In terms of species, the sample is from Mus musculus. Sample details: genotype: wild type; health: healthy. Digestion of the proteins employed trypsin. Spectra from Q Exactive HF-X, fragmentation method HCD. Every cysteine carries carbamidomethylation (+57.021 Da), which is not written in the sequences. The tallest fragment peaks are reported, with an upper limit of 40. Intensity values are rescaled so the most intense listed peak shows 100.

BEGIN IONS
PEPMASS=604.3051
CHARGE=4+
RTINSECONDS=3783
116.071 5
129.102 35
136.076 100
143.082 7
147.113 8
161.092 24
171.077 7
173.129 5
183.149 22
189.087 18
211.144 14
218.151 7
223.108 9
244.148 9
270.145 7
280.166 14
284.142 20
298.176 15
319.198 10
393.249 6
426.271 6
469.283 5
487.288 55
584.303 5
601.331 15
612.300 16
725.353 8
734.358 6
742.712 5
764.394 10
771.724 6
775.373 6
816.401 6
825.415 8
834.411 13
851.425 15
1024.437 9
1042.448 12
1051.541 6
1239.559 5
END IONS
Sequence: none found